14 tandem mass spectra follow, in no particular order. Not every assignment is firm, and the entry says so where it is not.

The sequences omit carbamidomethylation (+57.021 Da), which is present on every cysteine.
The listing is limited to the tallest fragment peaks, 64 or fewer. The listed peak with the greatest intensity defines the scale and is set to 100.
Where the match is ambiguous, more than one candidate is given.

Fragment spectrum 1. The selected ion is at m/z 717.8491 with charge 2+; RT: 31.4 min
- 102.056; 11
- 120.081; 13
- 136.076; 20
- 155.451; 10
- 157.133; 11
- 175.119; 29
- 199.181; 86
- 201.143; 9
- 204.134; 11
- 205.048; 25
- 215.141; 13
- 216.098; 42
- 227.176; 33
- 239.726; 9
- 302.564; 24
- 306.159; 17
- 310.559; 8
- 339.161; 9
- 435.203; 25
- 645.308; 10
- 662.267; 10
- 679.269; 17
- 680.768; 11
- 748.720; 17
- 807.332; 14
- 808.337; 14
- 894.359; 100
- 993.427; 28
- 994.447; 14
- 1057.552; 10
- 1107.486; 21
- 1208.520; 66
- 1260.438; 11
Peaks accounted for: 175.119 y1; 306.159 y2; 435.203 y3; 679.269 y5; 807.332 y6; 894.359 y7; 993.427 y8; 1107.486 y9; 1208.520 y10; 227.176 b2; 199.181 a2; 215.141 IT internal; 216.098 TN internal; 102.056 imm E; 808.337 y6 13C
Best hit: IITNVSQEDEMR, probability 99%
Precursor mass error: +1.1 ppm
Share of listed intensity explained: 69%
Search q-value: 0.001

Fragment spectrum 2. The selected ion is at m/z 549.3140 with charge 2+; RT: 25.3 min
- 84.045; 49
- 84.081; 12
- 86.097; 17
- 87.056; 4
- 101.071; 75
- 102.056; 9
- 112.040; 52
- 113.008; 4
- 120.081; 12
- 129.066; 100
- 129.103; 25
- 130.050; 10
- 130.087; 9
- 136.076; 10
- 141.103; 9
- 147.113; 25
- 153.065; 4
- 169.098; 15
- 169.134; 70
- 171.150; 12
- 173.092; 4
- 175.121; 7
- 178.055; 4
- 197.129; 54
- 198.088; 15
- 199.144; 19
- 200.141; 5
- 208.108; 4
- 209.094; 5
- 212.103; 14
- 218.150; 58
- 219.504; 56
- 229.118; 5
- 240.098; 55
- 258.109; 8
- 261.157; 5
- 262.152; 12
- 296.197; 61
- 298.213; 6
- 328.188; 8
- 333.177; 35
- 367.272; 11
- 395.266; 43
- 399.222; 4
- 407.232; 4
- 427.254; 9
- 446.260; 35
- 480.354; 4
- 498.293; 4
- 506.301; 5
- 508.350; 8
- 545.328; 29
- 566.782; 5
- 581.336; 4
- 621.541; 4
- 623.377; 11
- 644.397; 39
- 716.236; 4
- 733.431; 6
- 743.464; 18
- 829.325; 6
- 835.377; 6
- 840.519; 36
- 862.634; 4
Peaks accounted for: 147.113 y1; 218.150 y2; 333.177 y3; 446.260 y4; 545.328 y5; 644.397 y6; 743.464 y7; 840.519 y8; 130.050 b1; 258.109 b2; 129.103 y1-H2O; 130.087 y1-NH3; 200.141 y2-H2O; 240.098 b2-H2O; 102.056 a1; 296.197 PVV internal; 298.213 VVV internal; 328.188 VID internal; 395.266 PVVV internal; 399.222 VIDA internal; 427.254 VVID internal; 508.350 PVVVI internal; 623.377 PVVVID internal; 84.045 imm Q-NH3; 84.081 imm K-NH3; 86.097 imm L/I; 101.071 imm Q
Best hit: (+42.01)-SQPVVVIDAK, probability 99%
Precursor mass error: +0.6 ppm
Share of listed intensity explained: 55%
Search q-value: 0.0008

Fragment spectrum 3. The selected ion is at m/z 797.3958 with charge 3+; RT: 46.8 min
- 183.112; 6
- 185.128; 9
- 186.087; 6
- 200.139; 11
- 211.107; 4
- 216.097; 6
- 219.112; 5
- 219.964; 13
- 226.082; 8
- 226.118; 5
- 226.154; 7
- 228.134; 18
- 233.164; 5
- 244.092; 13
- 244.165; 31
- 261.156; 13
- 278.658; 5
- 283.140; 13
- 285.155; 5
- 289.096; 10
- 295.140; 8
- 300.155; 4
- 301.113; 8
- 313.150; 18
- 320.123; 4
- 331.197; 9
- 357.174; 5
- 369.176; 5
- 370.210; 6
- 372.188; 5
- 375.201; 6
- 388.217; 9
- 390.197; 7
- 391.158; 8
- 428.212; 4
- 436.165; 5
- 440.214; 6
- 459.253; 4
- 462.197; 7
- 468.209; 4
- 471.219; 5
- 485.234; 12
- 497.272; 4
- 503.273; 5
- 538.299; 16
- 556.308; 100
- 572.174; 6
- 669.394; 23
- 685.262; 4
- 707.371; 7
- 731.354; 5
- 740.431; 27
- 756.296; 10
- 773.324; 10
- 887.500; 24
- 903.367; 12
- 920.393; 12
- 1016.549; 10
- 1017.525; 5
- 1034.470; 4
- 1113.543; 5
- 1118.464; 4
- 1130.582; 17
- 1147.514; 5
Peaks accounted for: 244.165 y2; 331.197 y3; 388.217 y4; 459.253 y5; 556.308 y6; 278.658 y6²⁺; 669.394 y7; 740.431 y8; 887.500 y9; 1016.549 y10; 1130.582 y11; 185.128 b2; 300.155 b3; 485.234 b5; 773.324 b8; 920.393 b9; 1147.514 b11; 226.154 y2-H2O; 370.210 y4-H2O; 538.299 y6-H2O; 468.209 b5-NH3; 685.262 b7-NH3; 756.296 b8-NH3; 903.367 b9-NH3; 186.087 NA internal; 200.139 IN-CO internal; 216.097 AGS internal; 219.112 AF internal; 226.082 NE-H2O internal; 226.118 PAG internal; 228.134 IN internal; 244.092 NE internal; 289.096 ACG internal; 301.113 DNA internal; 313.150 PAGS internal; 357.174 INE internal; 375.201 FIN internal; 391.158 NEF internal; 436.165 CGAF internal; 462.197 NEFA internal; 471.219 NINE internal
Best hit: ALDNACGAFININEFALPAGSPK, probability 99%
Precursor mass error: -3.4 ppm
Share of listed intensity explained: 78%
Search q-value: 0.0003

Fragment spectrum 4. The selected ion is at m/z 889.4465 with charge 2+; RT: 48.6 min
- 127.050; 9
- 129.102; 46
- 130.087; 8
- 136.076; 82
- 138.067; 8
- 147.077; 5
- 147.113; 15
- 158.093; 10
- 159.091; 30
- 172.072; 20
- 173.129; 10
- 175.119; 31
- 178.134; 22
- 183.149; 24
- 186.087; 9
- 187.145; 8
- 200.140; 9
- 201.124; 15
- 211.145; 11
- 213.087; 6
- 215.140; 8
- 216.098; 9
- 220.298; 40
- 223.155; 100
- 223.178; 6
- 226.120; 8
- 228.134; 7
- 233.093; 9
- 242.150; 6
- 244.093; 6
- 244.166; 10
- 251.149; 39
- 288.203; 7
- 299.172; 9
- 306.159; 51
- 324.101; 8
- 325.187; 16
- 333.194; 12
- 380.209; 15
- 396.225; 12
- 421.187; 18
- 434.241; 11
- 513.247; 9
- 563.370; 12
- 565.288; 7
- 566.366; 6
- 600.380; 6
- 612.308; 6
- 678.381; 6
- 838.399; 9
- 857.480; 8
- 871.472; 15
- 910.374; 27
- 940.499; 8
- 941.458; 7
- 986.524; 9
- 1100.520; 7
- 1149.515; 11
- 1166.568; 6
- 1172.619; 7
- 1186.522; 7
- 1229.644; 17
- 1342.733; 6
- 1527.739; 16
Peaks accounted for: 147.113 y1; 333.194 y2; 434.241 y3; 565.288 y4; 838.399 y6; 1166.568 y9; 1527.739 y12; 251.149 b2; 513.247 b4; 612.308 b5; 940.499 b8; 1100.520 b9; 129.102 y1-H2O; 130.087 y1-NH3; 380.209 b3-H2O; 223.155 a2; 159.091 imm W
Best hit: HIFDVNTLCLMTWK, probability 99%
Precursor mass error: +5.2 ppm
Share of listed intensity explained: 35%
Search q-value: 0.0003

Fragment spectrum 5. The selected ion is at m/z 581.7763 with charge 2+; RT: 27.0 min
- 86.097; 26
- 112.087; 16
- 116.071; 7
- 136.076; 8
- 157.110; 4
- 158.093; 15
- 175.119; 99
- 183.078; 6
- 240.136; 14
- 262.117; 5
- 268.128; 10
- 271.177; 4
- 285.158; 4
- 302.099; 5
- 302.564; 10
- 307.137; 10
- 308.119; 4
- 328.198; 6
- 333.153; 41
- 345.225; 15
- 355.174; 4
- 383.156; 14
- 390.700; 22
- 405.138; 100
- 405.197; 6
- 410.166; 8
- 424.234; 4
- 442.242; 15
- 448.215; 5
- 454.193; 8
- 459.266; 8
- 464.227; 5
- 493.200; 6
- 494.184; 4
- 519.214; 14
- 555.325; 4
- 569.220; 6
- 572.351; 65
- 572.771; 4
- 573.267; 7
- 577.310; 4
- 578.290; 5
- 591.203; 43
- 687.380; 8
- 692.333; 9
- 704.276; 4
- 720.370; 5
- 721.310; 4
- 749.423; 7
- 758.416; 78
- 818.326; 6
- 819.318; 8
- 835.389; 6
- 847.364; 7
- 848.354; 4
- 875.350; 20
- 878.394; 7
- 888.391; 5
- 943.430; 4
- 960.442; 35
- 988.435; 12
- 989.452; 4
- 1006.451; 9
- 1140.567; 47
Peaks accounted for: 175.119 y1; 459.266 y4; 572.351 y5; 758.416 y7; 405.138 b3; 591.203 b5; 988.435 b9; 158.093 y1-NH3; 442.242 y4-NH3; 555.325 y5-NH3; 960.442 a9; 572.771 p-H2O²⁺; 573.267 p-NH3²⁺; 86.097 imm L/I; 112.087 imm R-NH3
Best hit: (+42.01)-M(+15.99)TNEGIGINR, probability 30%

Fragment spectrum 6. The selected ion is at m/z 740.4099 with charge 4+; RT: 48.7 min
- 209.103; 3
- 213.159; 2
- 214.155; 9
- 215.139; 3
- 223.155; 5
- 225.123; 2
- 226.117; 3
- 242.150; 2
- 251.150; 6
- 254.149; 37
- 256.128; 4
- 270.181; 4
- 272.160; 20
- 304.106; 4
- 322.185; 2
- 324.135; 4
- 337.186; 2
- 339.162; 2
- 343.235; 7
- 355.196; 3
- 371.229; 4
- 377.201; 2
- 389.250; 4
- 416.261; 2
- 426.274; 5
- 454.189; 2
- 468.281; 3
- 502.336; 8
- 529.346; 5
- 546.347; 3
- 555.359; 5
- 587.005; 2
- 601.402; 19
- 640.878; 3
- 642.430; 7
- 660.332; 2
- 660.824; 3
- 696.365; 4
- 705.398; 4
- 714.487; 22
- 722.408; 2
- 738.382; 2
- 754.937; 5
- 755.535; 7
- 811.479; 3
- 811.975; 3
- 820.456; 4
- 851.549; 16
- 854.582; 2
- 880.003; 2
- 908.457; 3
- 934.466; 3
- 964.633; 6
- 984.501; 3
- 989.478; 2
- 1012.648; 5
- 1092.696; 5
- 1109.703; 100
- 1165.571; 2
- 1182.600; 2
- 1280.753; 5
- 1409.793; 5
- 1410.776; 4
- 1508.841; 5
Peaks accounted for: 389.250 y3; 502.336 y4; 601.402 y5; 714.487 y6; 851.549 y7; 426.274 y7²⁺; 964.633 y8; 1092.696 y9; 1280.753 y11; 640.878 y11²⁺; 1409.793 y12; 705.398 y12²⁺; 1508.841 y13; 754.937 y13²⁺; 811.479 y14²⁺; 880.003 y15²⁺; 587.005 y15³⁺; 242.150 b2; 225.123 b2-NH3; 339.162 b3-H2O; 454.189 b4-H2O; 696.365 b6-NH3; 1182.600 b11-H2O; 660.332 b12-H2O²⁺; 660.824 b12-NH3²⁺; 989.478 b18-NH3²⁺; 214.155 a2; 322.185 AHL internal; 343.235 KLT internal; 811.975 y14²⁺ 13C
Best hit: QIDDKLTVTDAHLVEGMQLHLVLTLR, probability 99%
Precursor mass error: +3.3 ppm
Share of listed intensity explained: 38%
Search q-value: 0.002

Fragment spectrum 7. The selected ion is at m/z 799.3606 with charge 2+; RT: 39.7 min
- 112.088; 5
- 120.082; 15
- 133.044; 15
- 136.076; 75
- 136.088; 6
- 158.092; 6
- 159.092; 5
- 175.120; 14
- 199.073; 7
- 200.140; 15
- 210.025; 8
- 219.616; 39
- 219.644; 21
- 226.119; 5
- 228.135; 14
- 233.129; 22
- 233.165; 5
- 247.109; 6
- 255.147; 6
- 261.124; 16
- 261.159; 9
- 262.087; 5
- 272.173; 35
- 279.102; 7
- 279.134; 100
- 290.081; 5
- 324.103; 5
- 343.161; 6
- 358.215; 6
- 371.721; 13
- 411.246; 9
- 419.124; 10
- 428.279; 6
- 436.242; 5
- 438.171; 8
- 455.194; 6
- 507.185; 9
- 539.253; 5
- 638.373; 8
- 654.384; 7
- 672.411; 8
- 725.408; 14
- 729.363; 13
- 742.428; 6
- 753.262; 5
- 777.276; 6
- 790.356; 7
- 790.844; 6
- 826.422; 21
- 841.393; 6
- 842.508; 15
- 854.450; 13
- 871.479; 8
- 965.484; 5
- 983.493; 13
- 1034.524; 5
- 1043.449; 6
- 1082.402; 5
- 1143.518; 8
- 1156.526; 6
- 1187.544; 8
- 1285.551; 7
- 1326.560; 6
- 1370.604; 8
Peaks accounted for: 175.120 y1; 272.173 y2; 428.279 y3; 742.428 y6; 371.721 y6²⁺; 871.479 y7; 436.242 y7²⁺; 438.171 b3; 1326.560 b10; 158.092 y1-NH3; 255.147 y2-NH3; 411.246 y3-NH3; 638.373 y5-NH3; 725.408 y6-NH3; 854.450 y7-NH3; 983.493 y8-NH3; 1143.518 y9-NH3; 247.109 a2; 790.356 p-H2O²⁺; 790.844 p-NH3²⁺; 419.124 CEE internal; 112.088 imm R-NH3; 133.044 imm C(cam); 136.076 imm Y
Best hit: (-17.03)-QYYCEESNLRPR, probability 99%
Precursor mass error: +4.7 ppm
Share of listed intensity explained: 39%
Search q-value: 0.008

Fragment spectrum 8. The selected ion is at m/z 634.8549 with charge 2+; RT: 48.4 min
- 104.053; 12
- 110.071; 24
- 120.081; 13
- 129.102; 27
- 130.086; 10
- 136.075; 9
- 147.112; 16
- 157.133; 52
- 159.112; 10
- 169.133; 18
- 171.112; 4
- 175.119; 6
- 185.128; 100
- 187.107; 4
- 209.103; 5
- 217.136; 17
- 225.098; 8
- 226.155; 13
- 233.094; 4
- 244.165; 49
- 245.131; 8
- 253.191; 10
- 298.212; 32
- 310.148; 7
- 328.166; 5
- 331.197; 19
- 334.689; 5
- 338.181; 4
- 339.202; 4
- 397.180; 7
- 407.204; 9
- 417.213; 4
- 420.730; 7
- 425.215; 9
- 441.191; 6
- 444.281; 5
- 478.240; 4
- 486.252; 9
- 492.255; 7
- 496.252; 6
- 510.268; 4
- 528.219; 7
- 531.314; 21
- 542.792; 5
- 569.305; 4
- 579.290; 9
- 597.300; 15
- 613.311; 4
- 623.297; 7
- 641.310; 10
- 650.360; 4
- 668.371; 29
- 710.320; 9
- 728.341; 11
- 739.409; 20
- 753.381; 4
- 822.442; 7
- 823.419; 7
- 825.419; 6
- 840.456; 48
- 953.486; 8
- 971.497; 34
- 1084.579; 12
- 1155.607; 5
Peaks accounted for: 147.112 y1; 244.165 y2; 331.197 y3; 444.281 y4; 531.314 y5; 668.371 y6; 334.689 y6²⁺; 739.409 y7; 840.456 y8; 420.730 y8²⁺; 971.497 y9; 486.252 y9²⁺; 1084.579 y10; 542.792 y10²⁺; 1155.607 y11; 185.128 b2; 298.212 b3; 129.102 y1-H2O; 130.086 y1-NH3; 226.155 y2-H2O; 650.360 y6-H2O; 822.442 y8-H2O; 953.486 y9-H2O; 569.305 y11-H2O²⁺; 157.133 a2; 209.103 AH internal; 217.136 LM-CO internal; 225.098 HS internal; 233.094 MT internal; 245.131 LM internal; 310.148 TAH internal; 338.181 HSL internal; 397.180 TAHS internal; 417.213 ALMT internal; 425.215 HSLS internal; 441.191 MTAH internal; 104.053 imm M; 110.071 imm H
Best hit: LALMTAHSLSPK, probability 99%
Precursor mass error: -0.5 ppm
Share of listed intensity explained: 77%
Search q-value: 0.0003

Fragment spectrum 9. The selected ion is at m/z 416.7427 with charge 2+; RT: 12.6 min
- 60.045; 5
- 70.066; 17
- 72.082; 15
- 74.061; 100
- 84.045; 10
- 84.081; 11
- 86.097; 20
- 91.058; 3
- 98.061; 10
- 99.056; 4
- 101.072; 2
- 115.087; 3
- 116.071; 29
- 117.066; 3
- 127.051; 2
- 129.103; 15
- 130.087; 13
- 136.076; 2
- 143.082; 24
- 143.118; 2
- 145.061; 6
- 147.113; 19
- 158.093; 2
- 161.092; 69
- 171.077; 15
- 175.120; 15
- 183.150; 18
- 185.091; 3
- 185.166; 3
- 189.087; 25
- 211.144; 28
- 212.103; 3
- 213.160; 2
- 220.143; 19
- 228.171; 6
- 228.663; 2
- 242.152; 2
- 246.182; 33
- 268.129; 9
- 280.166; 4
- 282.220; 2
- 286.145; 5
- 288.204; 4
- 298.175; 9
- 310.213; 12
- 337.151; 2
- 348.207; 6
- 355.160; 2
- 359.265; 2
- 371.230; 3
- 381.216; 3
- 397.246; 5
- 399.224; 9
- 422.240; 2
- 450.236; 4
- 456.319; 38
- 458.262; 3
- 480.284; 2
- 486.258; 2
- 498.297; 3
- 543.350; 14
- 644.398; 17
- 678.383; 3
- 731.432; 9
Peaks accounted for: 147.113 y1; 246.182 y2; 359.265 y3; 456.319 y4; 228.663 y4²⁺; 543.350 y5; 644.398 y6; 731.432 y7; 189.087 b2; 129.103 y1-H2O; 130.087 y1-NH3; 228.171 y2-H2O; 171.077 b2-H2O; 74.061 a1; 161.092 a2; 183.150 PI-CO internal; 185.091 SP internal; 185.166 IV-CO internal; 211.144 PI internal; 213.160 IV internal; 280.166 SPI-H2O internal; 298.175 SPI internal; 310.213 PIV internal; 397.246 SPIV internal; 399.224 TSPI internal; 60.045 imm S; 70.066 imm P; 72.082 imm V; 84.081 imm K-NH3; 86.097 imm L/I
Best hit: TSTSPIVK, probability 99%
Precursor mass error: +0.8 ppm
Share of listed intensity explained: 73%
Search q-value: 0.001

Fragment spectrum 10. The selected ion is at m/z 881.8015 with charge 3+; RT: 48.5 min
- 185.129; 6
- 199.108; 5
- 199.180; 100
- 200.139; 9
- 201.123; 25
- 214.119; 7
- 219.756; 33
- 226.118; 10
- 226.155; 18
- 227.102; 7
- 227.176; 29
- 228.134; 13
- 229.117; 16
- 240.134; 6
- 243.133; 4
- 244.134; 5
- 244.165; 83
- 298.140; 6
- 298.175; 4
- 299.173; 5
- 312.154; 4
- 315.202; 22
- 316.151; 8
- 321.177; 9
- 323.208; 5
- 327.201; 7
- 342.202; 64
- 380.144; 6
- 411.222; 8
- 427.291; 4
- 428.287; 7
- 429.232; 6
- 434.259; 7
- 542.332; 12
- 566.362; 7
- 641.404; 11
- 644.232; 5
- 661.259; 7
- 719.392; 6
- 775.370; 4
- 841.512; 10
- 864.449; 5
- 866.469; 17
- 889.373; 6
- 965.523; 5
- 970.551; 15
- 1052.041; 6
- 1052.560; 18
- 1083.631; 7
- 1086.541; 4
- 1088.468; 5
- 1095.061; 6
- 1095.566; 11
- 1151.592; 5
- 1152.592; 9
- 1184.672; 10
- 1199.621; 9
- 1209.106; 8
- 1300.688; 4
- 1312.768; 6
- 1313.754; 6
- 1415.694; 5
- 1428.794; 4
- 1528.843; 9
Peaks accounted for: 244.165 y2; 315.202 y3; 428.287 y4; 542.332 y5; 641.404 y6; 841.512 y8; 970.551 y9; 1083.631 y10; 1184.672 y11; 1312.768 y12; 1528.843 y14; 1095.061 y20²⁺; 1151.592 y21²⁺; 1209.106 y22²⁺; 227.176 b2; 342.202 b3; 226.155 y2-H2O; 298.175 y3-NH3; 1086.541 y20-NH3²⁺; 199.180 a2; 185.129 LA internal; 200.139 NI-CO internal; 201.123 LS internal; 214.119 VN internal; 228.134 NI internal; 229.117 ID internal; 243.133 IE internal; 298.140 DLS-H2O internal; 299.173 NLA internal; 316.151 DLS internal; 327.201 IVN internal; 429.232 IDLS internal; 1095.566 y20²⁺ 13C
Best hit: LIDLSGCENITDKTIESIVNLAPK, probability 99%
Precursor mass error: -0.4 ppm
Share of listed intensity explained: 70%
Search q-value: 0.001

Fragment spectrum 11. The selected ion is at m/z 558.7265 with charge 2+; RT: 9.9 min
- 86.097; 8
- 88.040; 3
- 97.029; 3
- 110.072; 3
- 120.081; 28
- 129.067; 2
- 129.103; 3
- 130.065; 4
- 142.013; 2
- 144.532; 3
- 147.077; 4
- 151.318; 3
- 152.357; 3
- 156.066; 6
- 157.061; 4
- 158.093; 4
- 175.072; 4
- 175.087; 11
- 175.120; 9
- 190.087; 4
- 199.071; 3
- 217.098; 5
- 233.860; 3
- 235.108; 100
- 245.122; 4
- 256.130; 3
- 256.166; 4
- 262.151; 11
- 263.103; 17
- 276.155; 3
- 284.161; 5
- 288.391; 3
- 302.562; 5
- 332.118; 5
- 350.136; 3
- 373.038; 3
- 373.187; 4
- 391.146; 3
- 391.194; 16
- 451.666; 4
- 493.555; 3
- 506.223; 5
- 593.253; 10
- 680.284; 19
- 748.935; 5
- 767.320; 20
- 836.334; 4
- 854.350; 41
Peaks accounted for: 175.120 y1; 262.151 y2; 391.194 y3; 506.223 y4; 593.253 y5; 680.284 y6; 767.320 y7; 854.350 y8; 263.103 b2; 350.136 b3; 158.093 y1-NH3; 245.122 y2-NH3; 373.187 y3-H2O; 836.334 y8-H2O; 88.040 a1; 235.108 a2; 147.077 SS-CO internal; 157.061 SS-H2O internal; 175.072 SS internal; 120.081 imm F
Best hit: DFSSSSDESR, probability 99%
Precursor mass error: +1.6 ppm
Share of listed intensity explained: 74%
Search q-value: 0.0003

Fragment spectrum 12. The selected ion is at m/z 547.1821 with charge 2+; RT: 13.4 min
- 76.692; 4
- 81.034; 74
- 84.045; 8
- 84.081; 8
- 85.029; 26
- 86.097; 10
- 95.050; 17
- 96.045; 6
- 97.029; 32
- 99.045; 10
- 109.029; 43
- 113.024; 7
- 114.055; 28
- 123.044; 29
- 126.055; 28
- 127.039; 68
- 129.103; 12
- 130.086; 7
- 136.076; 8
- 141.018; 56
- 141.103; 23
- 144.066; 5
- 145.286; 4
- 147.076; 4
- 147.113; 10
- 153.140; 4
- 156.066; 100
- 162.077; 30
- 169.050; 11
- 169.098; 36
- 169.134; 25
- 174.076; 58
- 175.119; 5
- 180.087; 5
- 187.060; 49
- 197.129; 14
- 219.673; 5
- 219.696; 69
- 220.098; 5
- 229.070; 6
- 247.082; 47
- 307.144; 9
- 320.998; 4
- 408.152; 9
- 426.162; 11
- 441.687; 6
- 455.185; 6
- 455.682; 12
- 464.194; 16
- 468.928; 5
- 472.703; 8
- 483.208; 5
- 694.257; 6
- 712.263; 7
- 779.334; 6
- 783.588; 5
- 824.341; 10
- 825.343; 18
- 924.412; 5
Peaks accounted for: nothing assigned
Best hit: none found

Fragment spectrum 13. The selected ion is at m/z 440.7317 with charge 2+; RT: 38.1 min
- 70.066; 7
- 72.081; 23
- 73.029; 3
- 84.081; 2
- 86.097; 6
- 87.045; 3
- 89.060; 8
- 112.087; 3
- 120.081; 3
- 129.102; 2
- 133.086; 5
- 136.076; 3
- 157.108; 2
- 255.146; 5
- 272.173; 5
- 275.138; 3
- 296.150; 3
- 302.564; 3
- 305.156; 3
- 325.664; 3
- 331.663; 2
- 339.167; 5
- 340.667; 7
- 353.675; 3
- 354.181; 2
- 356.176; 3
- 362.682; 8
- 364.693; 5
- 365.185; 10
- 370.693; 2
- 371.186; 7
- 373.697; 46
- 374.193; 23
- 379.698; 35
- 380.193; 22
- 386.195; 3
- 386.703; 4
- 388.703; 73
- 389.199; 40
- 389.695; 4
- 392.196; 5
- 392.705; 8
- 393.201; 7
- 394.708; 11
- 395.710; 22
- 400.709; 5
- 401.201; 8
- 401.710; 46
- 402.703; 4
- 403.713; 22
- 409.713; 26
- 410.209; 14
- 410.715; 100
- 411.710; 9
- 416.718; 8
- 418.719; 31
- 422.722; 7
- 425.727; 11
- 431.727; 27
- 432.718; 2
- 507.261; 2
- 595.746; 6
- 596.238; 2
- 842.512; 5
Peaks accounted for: nothing assigned
Best hit: unidentified

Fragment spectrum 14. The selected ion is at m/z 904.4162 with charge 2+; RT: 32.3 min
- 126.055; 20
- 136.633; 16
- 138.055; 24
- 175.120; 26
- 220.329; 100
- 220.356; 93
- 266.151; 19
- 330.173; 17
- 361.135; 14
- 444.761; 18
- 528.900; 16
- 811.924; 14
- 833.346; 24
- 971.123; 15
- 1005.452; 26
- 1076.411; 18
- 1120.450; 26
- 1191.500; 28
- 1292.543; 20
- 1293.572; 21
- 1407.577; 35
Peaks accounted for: nothing assigned
Best hit: no reliable match

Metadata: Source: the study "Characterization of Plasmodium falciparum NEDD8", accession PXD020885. Organism: Saccharomyces cerevisiae. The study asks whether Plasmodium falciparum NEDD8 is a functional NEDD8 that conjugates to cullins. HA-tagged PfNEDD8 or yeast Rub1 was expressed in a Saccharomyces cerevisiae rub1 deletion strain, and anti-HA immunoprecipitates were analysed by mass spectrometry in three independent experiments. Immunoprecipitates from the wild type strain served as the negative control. Recorded for this sample: strain: BY4741; material: anti-HA immunoprecipitate of cell lysate; genotype: rub1 deletion expressing HA-tagged yeast Rub1; treatment: anti-HA immunoprecipitation; medium: YPD; extract: in-gel tryptic digest. Proteins were digested with trypsin. Run on Q Exactive HF, fragmented with HCD.